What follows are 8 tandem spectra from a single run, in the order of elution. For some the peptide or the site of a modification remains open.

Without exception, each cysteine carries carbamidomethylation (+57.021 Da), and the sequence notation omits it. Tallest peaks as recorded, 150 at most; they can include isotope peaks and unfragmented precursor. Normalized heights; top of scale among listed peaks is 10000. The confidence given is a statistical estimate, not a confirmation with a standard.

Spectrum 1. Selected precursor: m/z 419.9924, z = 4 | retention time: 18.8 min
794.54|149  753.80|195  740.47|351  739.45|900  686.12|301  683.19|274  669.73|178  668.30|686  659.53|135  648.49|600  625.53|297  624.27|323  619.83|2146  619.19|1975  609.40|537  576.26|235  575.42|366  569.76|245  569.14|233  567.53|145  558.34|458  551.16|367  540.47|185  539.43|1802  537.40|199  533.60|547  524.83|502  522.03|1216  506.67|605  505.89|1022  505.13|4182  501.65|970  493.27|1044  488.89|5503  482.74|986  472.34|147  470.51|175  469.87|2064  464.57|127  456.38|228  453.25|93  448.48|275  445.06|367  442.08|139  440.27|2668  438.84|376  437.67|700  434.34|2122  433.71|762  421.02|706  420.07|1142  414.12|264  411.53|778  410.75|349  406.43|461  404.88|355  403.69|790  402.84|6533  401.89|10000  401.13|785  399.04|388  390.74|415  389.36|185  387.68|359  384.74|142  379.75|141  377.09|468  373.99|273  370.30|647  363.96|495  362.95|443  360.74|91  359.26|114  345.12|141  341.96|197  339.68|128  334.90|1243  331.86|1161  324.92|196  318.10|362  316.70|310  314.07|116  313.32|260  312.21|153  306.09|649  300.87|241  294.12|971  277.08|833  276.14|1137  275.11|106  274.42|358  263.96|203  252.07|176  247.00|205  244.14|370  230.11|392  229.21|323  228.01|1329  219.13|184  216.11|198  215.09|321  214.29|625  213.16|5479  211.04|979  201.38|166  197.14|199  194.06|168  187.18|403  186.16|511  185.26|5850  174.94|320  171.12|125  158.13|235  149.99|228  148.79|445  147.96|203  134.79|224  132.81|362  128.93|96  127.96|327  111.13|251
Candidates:
  IVVQVEAAN[Deamidated]SKPHKR: 0.75
Neutral mass: 1675.940 Da
Explained peaks:
- 434.34: y7^2
- 469.87: y8^2
- 505.13: y9^2
- 488.89: y13^3
- 522.03: y14^3
- 213.16: b2
- 539.43: b5
- 668.30: b6
- 334.90: b6^2
- 739.45: b7
- 501.65: b14^3
- 185.26: a2
- 440.27: y3 or b4
- 619.19: y11^2 or b12^2
- 540.47: b5 iso1
- 740.47: b7 iso1

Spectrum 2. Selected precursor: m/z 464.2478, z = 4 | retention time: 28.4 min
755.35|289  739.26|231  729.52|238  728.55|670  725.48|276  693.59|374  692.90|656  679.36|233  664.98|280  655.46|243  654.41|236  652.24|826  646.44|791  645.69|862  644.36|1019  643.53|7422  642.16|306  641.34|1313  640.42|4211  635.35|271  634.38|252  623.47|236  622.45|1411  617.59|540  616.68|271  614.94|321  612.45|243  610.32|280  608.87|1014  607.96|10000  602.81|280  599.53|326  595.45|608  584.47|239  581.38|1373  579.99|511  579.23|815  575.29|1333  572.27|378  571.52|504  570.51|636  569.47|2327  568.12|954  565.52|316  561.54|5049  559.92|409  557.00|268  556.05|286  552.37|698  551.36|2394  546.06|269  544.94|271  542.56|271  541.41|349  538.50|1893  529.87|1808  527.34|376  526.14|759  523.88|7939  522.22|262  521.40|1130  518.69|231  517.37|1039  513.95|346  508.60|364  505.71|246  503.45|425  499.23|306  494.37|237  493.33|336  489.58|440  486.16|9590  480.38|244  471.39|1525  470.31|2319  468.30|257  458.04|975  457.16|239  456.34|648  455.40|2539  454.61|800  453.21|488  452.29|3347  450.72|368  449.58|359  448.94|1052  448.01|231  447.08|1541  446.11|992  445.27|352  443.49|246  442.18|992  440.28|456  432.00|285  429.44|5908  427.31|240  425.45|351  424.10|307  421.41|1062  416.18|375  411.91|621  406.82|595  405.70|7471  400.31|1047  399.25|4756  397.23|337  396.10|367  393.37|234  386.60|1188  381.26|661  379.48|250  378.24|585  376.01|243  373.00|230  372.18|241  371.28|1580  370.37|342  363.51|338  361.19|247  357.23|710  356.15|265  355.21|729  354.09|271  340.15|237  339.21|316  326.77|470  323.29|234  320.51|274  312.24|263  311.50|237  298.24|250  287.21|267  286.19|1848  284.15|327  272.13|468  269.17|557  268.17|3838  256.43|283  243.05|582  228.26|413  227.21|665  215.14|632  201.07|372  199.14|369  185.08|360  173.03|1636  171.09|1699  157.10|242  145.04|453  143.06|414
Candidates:
  ATILAVAGN[Deamidated]GGHGCASIKR: 0.95
Formula: C77H132N26O25S; Calculated monoisotopic mass: 1852.9578 Da; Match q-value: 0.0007; Neutral mass: 1852.962 Da
Explained peaks:
- 579.23: y11^2
- 607.96: y12^2
- 405.70: y12^3
- 643.53: y13^2
- 429.44: y13^3
- 486.16: y15^3
- 173.03: b2
- 286.19: b3
- 399.25: b4
- 470.31: b5
- 569.47: b6
- 640.42: b7
- 268.17: b3-H2O
- 452.29: b5-H2O
- 551.36: b6-H2O
- 622.45: b7-H2O
- 371.28: a4
- 400.31: b4 iso1
- 453.21: b5-H2O iso1
- 552.37: b6-H2O iso1
- 570.51: b6 iso1
- 623.47: b7-H2O iso1
- 641.34: b7 iso1

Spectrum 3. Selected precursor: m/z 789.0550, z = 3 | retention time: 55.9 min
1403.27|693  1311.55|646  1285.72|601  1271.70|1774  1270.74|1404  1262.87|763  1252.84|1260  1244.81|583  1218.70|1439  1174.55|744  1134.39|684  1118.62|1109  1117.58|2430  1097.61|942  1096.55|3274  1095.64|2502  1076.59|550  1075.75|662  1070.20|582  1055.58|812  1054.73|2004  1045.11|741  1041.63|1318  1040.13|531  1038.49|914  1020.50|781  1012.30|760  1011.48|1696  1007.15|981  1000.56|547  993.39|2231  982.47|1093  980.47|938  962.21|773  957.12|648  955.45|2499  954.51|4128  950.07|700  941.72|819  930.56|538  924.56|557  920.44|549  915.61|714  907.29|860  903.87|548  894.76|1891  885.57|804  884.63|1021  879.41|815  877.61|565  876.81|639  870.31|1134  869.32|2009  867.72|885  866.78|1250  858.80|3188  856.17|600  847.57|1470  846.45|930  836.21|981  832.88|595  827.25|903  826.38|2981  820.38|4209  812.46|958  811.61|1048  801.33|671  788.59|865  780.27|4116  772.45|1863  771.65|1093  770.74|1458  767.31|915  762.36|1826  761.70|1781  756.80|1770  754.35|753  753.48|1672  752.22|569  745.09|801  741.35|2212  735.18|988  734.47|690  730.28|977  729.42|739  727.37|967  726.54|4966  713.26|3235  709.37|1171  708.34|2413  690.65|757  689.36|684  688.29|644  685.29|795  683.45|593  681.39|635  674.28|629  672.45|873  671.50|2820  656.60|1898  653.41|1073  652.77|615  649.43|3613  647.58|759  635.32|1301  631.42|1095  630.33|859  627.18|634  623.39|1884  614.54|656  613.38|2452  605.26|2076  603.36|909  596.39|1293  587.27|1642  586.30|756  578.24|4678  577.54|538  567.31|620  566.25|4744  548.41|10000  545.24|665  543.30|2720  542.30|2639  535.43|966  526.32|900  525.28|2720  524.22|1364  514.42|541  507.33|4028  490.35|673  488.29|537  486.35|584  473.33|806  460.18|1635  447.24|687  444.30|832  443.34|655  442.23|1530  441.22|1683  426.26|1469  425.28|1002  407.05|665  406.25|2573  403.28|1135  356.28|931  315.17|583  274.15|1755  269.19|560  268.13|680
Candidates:
  VNLGGTAIGTGIN[Deamidated]TPEGYAATACR: 0.90
Formula: C99H161N29O36S; Calculated monoisotopic mass: 2364.1380 Da; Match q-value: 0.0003; Neutral mass: 2364.143 Da
Explained peaks:
- 406.25: y3
- 507.33: y4
- 578.24: y5
- 649.43: y6
- 869.32: y8
- 1095.64: y10
- 548.41: y10^2
- 1311.55: y12
- 656.60: y12^2
- 713.26: y13^2
- 741.35: y14^2
- 820.38: y16^2
- 441.22: b5
- 542.30: b6
- 613.38: b7
- 726.54: b8
- 884.63: b10
- 941.72: b11
- 1054.73: b12
- 1270.74: b14
- 858.80: b18^2
- 894.76: b19^2
- 596.39: b7-NH3
- 924.56: b11-NH3
- 980.47: b21^2 or y9-H2O
- 614.54: b7 iso1
- 727.37: b8 iso1
- 870.31: y8 iso1
- 1055.58: b12 iso1

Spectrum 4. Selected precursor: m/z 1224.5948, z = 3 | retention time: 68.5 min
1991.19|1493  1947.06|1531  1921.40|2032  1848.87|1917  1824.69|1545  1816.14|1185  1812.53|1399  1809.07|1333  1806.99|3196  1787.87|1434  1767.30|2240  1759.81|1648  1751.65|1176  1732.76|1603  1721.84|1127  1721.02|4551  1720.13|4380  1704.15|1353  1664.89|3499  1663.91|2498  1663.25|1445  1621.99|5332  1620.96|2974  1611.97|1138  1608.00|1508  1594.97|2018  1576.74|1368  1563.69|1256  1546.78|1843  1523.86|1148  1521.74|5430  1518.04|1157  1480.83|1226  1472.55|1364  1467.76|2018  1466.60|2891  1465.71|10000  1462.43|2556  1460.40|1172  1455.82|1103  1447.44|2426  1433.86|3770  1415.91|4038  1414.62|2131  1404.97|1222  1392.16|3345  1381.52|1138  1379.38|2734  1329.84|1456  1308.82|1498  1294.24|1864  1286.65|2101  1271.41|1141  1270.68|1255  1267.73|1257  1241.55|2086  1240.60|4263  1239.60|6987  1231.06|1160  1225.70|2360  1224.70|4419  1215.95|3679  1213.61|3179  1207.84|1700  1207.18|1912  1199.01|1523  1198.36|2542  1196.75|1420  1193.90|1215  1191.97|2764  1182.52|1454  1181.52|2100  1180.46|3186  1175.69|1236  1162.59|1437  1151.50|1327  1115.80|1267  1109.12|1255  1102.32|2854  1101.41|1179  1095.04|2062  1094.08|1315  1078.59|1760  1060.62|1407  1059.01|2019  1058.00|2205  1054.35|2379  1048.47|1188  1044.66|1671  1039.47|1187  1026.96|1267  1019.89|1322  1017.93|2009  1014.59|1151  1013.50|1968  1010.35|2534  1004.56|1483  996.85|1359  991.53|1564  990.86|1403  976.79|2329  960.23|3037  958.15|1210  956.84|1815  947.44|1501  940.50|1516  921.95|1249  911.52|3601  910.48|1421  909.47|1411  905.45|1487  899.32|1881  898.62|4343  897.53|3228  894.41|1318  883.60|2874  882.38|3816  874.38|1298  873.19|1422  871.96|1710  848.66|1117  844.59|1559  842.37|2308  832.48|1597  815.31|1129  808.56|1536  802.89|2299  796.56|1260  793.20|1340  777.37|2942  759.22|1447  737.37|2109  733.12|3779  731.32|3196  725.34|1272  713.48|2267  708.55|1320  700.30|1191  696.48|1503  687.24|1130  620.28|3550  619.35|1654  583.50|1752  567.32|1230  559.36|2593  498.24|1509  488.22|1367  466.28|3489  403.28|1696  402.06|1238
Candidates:
  ATFALQVIAPSHWVVVSNSPTPEPEDGPYDGM[Oxidation]SR picked at isotope +1: 0.85
Formula: C163H244N42O53S; Calculated monoisotopic mass: 3669.7410 Da; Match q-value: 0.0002; Neutral mass: 3670.763 Da (M+1 peak)
Explained peaks:
- 466.28: y4
- 898.62: y8
- 1013.50: y9
- 1239.60: y11
- 620.28: y11^2
- 1465.71: y13
- 1663.91: y15
- 976.79: y18^2
- 1286.65: y23^2
- 731.32: b7
- 844.59: b8
- 1521.74: b14
- 1620.96: b15
- 1720.13: b16
- 1806.99: b17
- 1004.56: b19^2
- 1329.84: b25^2
- 1415.91: b27^2
- 1732.76: y16-H2O
- 713.48: b7-H2O
- 897.53: b9-H2O
- 1014.59: y9 iso1
- 1240.60: y11 iso1
- 1466.60: y13 iso1
- 1721.02: b16 iso1

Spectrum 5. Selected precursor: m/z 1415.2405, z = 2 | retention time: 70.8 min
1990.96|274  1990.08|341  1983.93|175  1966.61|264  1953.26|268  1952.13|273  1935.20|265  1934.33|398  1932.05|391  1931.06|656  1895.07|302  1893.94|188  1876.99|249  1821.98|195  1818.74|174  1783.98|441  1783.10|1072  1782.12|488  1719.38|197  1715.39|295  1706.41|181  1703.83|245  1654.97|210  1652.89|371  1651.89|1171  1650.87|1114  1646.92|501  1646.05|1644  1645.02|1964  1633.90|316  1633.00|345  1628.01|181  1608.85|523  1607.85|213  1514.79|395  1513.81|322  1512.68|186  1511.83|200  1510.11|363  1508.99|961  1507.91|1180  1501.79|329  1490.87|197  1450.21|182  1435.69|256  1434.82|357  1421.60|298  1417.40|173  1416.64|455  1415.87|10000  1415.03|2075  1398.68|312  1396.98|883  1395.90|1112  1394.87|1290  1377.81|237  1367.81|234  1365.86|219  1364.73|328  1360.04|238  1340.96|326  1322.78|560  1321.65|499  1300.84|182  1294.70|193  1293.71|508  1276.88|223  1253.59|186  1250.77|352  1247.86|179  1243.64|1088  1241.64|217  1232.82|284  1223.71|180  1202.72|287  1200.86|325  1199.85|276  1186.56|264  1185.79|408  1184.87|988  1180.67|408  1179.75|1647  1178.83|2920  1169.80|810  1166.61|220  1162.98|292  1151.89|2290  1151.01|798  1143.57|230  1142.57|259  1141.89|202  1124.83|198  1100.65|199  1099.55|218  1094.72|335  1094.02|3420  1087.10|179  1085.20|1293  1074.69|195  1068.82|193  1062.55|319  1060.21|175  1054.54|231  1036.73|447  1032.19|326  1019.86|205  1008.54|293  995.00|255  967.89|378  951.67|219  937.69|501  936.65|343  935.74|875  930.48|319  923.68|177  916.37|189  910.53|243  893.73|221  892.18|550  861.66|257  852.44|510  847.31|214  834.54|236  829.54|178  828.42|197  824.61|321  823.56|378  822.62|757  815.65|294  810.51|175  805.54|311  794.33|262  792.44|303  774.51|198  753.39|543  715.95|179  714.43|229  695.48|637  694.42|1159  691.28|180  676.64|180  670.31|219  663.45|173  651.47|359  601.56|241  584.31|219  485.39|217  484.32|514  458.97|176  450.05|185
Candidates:
  ILWDN[Deamidated]AYGLHHLTDNEIQPLPVLR picked at isotope +1: 0.90
Formula: C130H198N34O37; Calculated monoisotopic mass: 2827.4657 Da; Neutral mass: 2828.466 Da (M+1 peak)
Explained peaks:
- 484.32: y4
- 694.42: y6
- 822.62: y7
- 935.74: y8
- 1178.83: y10
- 1394.87: y12
- 1507.91: y13
- 1645.02: y14
- 1782.12: y15
- 1895.07: y16
- 1952.13: y17
- 1094.02: y19^2
- 714.43: b6
- 1321.65: b11
- 1434.82: b12
- 1650.87: b14
- 1893.94: b16
- 676.64: y6-H2O
- 805.54: y7-NH3
- 1377.81: y12-NH3
- 1490.87: y13-NH3
- 1628.01: y14-NH3
- 1166.61: b10-H2O
- 1990.08: b17-NH3
- 485.39: y4 iso1
- 695.48: y6 iso1
- 823.56: y7 iso1
- 936.65: y8 iso1
- 1179.75: y10 iso1
- 1395.90: y12 iso1
- 1435.69: b12 iso1
- 1508.99: y13 iso1
- 1646.05: y14 iso1
- 1651.89: b14 iso1
- 1953.26: y17 iso1
- 1990.96: b17-NH3 iso1

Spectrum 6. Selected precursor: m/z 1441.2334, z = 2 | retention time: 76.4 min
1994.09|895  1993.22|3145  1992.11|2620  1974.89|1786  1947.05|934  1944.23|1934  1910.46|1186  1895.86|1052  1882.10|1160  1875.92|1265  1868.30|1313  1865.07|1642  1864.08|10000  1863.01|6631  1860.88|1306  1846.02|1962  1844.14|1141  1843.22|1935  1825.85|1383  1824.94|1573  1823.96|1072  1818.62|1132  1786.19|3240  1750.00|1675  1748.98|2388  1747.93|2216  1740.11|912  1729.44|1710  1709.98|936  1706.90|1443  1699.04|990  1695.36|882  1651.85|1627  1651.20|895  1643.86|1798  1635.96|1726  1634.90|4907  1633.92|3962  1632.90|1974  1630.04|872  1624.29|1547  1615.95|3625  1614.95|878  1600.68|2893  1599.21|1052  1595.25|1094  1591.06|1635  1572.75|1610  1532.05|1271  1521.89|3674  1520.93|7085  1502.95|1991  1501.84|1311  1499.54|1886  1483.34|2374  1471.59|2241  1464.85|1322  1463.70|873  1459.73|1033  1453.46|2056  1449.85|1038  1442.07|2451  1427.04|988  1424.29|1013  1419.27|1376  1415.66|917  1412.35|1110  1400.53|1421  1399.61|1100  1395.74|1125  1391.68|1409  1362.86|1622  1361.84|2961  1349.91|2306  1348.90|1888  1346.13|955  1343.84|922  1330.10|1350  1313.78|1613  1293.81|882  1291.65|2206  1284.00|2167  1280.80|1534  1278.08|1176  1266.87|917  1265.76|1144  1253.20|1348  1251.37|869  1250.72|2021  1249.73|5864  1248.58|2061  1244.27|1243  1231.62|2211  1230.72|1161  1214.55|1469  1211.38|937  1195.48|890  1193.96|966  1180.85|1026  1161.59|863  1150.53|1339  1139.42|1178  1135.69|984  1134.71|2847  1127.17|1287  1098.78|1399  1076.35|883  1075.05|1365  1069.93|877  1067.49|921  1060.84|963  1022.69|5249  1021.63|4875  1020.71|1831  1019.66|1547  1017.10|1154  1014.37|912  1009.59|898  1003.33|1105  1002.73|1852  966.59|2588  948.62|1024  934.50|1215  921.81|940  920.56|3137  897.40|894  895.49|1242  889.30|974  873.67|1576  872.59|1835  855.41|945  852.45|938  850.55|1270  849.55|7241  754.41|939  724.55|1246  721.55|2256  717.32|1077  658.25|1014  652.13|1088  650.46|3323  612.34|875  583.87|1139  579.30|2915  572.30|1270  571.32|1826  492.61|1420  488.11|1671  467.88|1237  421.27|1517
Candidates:
  FATVAVSTLENN[Deamidated]LGDVDLTAQAASAFVR: 0.95
Formula: C126H201N33O44; Calculated monoisotopic mass: 2880.4505 Da; Neutral mass: 2880.452 Da
Explained peaks:
- 421.27: y3
- 579.30: y5
- 650.46: y6
- 721.55: y7
- 849.55: y8
- 920.56: y9
- 1021.63: y10
- 1134.71: y11
- 1249.73: y12
- 1348.90: y13
- 1520.93: y15
- 1633.92: y16
- 1748.98: y17
- 1863.01: y18
- 1992.11: y19
- 1019.66: b10
- 1248.58: b12
- 1361.84: b13
- 1632.90: b16
- 1747.93: b17
- 1846.02: y18-NH3
- 571.32: b6-H2O
- 872.59: b9-H2O
- 1230.72: b12-H2O
- 1231.62: b12-NH3
- 1343.84: b13-H2O
- 1615.95: b16-NH3 or y16-H2O
- 850.55: y8 iso1
- 1135.69: y11 iso1
- 1250.72: y12 iso1
- 1362.86: b13 iso1
- 1521.89: y15 iso1
- 1634.90: y16 iso1
- 1750.00: y17 iso1
- 1993.22: y19 iso1

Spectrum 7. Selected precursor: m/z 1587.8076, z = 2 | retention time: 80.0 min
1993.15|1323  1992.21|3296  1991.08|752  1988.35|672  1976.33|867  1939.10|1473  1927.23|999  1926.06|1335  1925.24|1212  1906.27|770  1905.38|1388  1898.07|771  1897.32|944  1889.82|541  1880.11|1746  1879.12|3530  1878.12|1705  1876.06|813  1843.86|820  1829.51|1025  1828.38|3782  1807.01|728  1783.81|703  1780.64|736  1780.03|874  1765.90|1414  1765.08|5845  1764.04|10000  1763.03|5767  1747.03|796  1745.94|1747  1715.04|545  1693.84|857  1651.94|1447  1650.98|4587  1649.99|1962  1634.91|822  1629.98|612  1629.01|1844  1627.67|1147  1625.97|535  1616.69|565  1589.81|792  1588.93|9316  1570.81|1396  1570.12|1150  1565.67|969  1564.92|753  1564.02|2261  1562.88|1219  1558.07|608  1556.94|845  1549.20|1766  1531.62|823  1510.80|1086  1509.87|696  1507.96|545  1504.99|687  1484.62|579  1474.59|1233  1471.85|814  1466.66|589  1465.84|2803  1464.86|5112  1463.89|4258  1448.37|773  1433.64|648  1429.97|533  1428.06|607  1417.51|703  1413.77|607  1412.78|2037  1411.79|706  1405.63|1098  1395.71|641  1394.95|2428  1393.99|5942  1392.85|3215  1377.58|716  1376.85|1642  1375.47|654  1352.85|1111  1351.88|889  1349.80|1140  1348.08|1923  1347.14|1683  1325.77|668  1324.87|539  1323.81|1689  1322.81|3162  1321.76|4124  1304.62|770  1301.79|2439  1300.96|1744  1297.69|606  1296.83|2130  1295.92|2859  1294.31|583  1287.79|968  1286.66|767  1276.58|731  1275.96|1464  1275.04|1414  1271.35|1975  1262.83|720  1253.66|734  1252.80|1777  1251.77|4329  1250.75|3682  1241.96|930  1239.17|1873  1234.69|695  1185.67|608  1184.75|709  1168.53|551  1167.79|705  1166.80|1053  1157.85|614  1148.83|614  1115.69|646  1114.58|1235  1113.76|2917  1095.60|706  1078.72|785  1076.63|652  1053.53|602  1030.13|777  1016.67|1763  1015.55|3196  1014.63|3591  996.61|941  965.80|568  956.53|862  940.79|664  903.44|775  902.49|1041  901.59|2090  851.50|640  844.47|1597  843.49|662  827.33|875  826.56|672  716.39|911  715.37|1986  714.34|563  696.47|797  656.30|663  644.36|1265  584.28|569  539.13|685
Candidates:
  GVANQ[Deamidated]DLTAELALDLSVAAAHVLGEAGAFGHR: 0.20
  GVAN[Deamidated]QDLTAELALDLSVAAAHVLGEAGAFGHR: 0.20
Neutral mass: 3173.601 Da
Explained peaks, assuming the first:
- 644.36: y6
- 715.37: y7
- 844.47: y8
- 901.59: y9
- 1014.63: y10
- 1250.75: y12
- 1321.76: y13
- 1392.85: y14
- 1463.89: y15
- 1562.88: y16
- 1649.99: y17
- 1763.03: y18
- 1878.12: y19
- 1991.08: y20
- 1352.85: y27^2
- 1417.51: y28^2
- 1474.59: y29^2
- 1509.87: y30^2
- 1184.75: b12
- 1412.78: b14
- 1925.24: b20
- 826.56: y8-H2O
- 1507.96: b15-H2O
- 843.49: a9
- 1113.76: y11 or b11
- 716.39: y7 iso1
- 902.49: y9 iso1
- 1185.67: b12 iso1
- 1322.81: y13 iso1
- 1413.77: b14 iso1
- 1926.06: b20 iso1

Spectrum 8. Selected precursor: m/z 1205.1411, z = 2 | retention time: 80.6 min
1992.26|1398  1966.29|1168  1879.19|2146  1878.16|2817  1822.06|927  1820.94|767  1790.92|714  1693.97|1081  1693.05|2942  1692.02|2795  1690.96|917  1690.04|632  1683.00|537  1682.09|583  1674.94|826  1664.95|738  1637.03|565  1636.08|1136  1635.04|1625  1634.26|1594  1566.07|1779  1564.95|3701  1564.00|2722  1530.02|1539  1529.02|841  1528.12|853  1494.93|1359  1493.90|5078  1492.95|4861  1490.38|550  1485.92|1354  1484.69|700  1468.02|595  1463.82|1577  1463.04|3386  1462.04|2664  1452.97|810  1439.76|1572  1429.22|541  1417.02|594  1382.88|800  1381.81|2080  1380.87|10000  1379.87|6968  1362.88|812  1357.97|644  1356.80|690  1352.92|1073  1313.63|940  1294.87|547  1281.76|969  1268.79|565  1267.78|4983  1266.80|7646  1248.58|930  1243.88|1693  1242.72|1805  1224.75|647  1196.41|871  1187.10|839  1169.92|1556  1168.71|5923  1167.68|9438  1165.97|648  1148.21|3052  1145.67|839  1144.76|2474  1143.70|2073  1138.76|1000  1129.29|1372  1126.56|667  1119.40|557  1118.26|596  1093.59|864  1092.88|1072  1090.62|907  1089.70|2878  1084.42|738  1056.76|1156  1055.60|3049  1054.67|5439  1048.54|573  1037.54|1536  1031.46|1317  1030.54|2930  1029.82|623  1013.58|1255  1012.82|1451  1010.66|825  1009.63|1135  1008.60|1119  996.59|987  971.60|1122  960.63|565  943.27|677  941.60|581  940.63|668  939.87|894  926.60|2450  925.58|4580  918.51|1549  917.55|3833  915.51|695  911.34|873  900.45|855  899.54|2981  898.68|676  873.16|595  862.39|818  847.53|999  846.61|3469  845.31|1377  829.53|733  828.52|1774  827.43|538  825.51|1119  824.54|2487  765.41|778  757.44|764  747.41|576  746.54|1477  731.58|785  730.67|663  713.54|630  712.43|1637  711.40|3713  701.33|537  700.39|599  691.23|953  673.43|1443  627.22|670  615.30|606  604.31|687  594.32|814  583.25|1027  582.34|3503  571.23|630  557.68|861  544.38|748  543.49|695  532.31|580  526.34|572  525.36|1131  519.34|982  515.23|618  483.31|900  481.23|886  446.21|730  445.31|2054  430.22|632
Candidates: unknown
Neutral mass: 2408.268 Da

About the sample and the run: The origin of the sample is Cutibacterium granulosum DSM 20700. For digestion, trypsin was used. Acquisition: CID on Orbitrap Fusion Lumos. Fragment m/z values are accurate only to about 0.5.